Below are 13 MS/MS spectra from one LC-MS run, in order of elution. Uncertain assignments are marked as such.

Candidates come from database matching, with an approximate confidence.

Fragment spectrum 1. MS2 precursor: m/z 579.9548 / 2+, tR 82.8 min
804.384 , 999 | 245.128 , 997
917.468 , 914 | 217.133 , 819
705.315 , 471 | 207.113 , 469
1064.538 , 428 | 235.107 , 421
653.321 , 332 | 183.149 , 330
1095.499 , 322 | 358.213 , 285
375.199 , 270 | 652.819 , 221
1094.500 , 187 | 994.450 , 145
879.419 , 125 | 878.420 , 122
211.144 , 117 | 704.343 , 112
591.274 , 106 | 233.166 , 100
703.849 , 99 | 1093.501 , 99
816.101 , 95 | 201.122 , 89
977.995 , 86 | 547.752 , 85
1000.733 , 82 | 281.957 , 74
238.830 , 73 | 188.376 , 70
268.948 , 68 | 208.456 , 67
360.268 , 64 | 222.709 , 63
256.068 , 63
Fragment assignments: -
Proposed sequence: unknown
Precursor neutral mass: 1157.895 Da

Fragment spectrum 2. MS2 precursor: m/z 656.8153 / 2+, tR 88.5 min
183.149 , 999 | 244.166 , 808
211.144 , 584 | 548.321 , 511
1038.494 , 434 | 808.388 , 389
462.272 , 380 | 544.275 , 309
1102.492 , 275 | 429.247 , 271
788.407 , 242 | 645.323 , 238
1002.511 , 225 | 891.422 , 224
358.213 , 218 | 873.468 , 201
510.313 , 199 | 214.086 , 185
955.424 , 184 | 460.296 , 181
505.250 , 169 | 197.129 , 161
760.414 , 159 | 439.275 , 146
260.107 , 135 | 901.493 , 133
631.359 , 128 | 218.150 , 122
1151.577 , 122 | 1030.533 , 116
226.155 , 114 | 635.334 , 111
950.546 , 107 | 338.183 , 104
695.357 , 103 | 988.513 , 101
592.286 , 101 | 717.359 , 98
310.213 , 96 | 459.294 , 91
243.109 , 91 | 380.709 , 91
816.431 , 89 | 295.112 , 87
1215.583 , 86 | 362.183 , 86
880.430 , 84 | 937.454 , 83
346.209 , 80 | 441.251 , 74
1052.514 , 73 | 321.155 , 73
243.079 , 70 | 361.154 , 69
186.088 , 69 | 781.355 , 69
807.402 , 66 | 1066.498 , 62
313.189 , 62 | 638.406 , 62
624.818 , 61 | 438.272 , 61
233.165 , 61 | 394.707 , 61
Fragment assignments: 462.27 (y4), 260.11 (b2), 218.15 (y2), 988.51 (y10-CH4SO), 717.36 (y7-CH4SO), 816.43 (y8-CH4SO), 880.43 (y8), 1052.51 (y10), 243.08 (b2-NH3), 361.15 (b3), 781.36 (y7)
Proposed sequence: MQTAVM[+15.9949]GDPFAK with an M+1 precursor (20%) / LM[+15.9949]TADVM[+15.9949]VSWK (15%)
Another sequence also explains some of the peaks.
Precursor neutral mass: 1311.616 Da (M+1 peak)
Probably mixed in: SGYQRPVIEGGQM[+15.9949]PIYR, charge 3, m/z 656.33; its peaks: 338.18 (y2), 548.32 (y4), 592.29 (b5), 695.36 (y5), 788.41 (b7), 901.49 (b8), 937.45 (y8), 1030.53 (b9), 1066.50 (y9)

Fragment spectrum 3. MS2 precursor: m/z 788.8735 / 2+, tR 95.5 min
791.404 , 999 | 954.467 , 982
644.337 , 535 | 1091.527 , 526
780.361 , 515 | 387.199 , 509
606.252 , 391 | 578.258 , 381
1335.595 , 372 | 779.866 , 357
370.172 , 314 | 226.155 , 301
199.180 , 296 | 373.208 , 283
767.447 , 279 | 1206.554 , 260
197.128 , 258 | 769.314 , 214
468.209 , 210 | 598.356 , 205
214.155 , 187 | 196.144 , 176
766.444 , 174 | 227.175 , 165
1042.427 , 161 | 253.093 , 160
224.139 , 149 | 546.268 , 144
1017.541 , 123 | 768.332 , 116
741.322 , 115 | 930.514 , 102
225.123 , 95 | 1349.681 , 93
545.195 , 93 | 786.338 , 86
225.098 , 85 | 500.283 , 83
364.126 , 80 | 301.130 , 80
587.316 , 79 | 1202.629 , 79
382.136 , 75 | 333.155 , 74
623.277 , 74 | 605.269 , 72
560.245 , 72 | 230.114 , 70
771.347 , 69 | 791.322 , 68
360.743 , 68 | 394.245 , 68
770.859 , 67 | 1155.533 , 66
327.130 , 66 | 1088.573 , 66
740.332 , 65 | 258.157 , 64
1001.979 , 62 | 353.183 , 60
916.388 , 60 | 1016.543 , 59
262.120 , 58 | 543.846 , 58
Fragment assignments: -
Proposed sequence: none found
Precursor neutral mass: 1575.732 Da

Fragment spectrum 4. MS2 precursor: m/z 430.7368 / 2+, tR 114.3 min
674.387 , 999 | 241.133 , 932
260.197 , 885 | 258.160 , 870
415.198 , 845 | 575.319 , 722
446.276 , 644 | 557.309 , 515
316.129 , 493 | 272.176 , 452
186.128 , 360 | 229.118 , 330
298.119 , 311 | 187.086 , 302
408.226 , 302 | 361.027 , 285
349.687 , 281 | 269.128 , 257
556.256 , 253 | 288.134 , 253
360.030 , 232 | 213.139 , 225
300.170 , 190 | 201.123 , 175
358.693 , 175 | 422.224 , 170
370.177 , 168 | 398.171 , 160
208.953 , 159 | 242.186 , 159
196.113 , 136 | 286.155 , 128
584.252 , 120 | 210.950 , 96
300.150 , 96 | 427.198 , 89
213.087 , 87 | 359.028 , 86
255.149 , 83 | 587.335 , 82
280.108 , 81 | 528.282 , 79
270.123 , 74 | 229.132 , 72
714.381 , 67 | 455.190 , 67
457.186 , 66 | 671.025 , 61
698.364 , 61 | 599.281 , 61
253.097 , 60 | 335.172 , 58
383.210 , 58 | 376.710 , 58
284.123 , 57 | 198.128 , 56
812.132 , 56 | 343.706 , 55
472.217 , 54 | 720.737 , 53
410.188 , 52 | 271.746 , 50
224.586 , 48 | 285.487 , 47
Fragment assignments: -
Proposed sequence: no peptide assigned
Precursor neutral mass: 859.459 Da

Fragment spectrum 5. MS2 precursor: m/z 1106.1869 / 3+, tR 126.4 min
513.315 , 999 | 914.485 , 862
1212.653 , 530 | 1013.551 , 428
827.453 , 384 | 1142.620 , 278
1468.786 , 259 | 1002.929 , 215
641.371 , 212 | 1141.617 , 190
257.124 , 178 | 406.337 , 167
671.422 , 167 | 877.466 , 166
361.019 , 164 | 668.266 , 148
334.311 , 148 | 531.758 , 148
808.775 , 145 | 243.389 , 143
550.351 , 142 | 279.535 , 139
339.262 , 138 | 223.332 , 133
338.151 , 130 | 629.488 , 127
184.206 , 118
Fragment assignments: -
Proposed sequence: no reliable match
Precursor neutral mass: 3315.539 Da

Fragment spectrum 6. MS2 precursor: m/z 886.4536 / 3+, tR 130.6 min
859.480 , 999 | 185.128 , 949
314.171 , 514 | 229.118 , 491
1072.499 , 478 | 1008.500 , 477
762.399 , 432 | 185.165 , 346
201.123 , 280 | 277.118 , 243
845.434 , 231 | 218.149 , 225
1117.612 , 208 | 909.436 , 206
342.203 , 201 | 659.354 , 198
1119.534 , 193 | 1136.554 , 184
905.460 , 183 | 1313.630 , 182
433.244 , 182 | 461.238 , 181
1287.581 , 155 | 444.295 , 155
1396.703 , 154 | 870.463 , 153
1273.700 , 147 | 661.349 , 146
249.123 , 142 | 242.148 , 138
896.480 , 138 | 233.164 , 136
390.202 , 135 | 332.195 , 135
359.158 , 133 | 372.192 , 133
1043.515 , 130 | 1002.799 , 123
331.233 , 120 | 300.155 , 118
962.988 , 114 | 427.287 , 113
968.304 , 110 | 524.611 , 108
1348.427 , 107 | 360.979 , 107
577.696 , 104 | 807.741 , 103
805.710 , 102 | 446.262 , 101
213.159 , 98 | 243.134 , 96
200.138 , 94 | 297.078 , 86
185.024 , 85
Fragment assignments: -
Proposed sequence: not identified
Precursor neutral mass: 2656.339 Da
Several fragments fit a peptide of similar m/z: ALEFLQYM[+15.9949]TTNDLAK, charge 2, m/z 887.44; its peaks: 185.13 (b2), 218.15 (y2), 314.17 (b3), 331.23 (y3), 446.26 (y4), 461.24 (b4), 661.35 (y6), 762.40 (y7), 909.44 (y8), 1072.50 (y9)

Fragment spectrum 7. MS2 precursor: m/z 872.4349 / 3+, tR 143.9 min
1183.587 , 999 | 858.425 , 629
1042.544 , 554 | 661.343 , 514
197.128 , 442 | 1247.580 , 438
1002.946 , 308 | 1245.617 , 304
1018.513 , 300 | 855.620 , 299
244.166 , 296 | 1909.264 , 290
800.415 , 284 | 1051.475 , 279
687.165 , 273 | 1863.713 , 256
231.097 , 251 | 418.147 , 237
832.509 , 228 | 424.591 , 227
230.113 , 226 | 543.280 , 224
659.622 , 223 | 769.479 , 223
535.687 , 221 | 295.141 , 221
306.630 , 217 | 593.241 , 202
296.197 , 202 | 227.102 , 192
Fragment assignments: -
Proposed sequence: no peptide assigned
Precursor neutral mass: 2614.283 Da

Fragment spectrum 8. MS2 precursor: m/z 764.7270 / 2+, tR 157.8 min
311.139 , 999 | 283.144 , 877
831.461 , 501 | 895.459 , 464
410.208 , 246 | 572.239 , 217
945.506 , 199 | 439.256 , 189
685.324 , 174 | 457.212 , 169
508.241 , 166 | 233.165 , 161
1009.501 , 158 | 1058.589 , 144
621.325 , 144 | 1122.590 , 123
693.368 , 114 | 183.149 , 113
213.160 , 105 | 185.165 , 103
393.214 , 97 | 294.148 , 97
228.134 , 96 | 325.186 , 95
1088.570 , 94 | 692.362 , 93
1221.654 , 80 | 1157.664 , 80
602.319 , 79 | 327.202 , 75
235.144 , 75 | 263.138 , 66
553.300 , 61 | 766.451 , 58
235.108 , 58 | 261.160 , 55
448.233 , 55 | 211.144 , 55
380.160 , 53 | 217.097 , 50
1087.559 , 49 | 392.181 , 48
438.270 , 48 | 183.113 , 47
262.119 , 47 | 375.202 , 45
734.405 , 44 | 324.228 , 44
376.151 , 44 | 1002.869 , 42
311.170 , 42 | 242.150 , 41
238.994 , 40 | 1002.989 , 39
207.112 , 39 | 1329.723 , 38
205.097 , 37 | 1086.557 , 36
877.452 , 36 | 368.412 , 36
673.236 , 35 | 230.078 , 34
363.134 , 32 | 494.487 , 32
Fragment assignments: -
Proposed sequence: no confident match
Precursor neutral mass: 1527.439 Da

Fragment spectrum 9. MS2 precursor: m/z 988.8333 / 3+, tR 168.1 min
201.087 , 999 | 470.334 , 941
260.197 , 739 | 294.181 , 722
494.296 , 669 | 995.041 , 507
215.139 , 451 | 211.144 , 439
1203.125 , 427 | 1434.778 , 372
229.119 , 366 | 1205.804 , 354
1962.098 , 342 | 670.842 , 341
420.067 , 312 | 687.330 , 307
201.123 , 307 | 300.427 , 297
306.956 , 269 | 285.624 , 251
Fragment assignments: 201.09 (b2), 294.18 (y2), 494.30 (y4), 995.04 (y19²⁺), 1203.13 (y23²⁺)
Proposed sequence: AEIDMSTVEPEGERLSAEGTVGVISLFK (60%)
Precursor neutral mass: 2963.478 Da

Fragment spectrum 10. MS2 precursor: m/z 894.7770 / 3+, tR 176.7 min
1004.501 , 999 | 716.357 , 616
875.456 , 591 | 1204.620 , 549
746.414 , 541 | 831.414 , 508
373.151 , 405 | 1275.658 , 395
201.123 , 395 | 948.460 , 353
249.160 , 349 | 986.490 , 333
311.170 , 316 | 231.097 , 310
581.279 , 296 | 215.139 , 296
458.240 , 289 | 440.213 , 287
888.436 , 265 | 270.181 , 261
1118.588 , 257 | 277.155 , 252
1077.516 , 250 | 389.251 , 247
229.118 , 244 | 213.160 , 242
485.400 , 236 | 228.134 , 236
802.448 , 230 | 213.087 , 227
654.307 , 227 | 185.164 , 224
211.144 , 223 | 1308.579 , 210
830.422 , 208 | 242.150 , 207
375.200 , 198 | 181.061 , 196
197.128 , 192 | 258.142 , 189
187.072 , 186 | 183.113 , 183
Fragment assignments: -
Proposed sequence: unidentified
Precursor neutral mass: 2681.309 Da

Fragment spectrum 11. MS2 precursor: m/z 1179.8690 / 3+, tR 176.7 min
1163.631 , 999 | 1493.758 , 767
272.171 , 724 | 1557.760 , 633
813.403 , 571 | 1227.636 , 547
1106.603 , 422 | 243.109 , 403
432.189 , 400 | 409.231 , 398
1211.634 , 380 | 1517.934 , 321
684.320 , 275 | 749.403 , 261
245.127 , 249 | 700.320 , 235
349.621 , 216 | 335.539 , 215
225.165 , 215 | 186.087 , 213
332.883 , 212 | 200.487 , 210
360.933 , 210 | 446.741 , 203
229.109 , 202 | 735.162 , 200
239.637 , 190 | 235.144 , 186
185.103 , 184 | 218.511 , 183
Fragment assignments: -
Proposed sequence: no confident match
Precursor neutral mass: 3536.585 Da
Several fragments fit a peptide of similar m/z: GQGAYM[+15.9949]TDVDGNTYLDYVGSWGPFILGSM[+15.9949]HPR, charge 3, m/z 1179.53; its peaks: 186.09 (b2), 243.11 (b3), 272.17 (y2), 409.23 (y3), 700.32 (y6), 813.40 (y7), 1227.64 (y11), 1557.76 (y14)

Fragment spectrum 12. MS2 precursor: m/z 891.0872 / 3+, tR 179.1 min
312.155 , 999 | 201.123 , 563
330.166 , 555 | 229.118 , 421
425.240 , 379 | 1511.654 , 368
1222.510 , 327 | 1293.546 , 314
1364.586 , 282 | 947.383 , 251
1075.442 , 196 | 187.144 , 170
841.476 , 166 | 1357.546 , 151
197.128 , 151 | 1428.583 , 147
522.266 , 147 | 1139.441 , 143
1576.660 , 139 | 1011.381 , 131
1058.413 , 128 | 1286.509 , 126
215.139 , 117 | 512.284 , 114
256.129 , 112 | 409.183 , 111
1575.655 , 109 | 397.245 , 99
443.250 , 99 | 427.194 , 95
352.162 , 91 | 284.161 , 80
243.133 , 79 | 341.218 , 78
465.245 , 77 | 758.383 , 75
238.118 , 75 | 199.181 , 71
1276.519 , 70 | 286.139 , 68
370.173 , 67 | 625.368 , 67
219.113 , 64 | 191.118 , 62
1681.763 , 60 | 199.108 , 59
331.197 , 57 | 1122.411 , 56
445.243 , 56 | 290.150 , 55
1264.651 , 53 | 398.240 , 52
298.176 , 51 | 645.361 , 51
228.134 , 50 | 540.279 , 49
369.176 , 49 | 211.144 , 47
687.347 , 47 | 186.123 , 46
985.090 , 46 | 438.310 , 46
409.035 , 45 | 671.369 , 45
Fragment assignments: 1364.59 (b12), 1681.76 (y15-NH3), 369.18 (y7²⁺)
Proposed sequence: NGGIKDSWDIDYQATRNSLDAGM[+15.9949]K (45%)
Precursor neutral mass: 2670.240 Da

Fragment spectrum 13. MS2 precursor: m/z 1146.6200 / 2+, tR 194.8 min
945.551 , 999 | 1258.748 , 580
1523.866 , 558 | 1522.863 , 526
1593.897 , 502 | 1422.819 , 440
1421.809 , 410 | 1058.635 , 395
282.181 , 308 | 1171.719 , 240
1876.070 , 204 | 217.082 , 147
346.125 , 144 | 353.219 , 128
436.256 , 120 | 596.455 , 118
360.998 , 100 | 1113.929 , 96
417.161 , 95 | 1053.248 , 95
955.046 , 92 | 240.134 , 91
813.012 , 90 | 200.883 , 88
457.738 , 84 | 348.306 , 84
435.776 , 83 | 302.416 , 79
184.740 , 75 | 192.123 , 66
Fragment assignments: -
Proposed sequence: no peptide assigned
Precursor neutral mass: 2291.225 Da
Several fragments fit a peptide of similar m/z: TDEAPALATYSLLPIIQAFTR, charge 2, m/z 1146.12; its peaks: 217.08 (b2), 346.13 (b3), 417.16 (b4), 945.55 (y8), 1058.64 (y9), 1171.72 (y10), 1258.75 (y11), 1421.81 (y12), 1522.86 (y13), 1593.90 (y14)

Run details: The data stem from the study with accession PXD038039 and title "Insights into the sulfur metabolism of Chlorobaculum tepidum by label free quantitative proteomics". The specimen is from Chlorobaculum tepidum TLS. Sample conditions: material: whole cell lysate; time: 40 hours post incubation. Digestion enzyme: trypsin. Spectra were acquired by HCD fragmentation.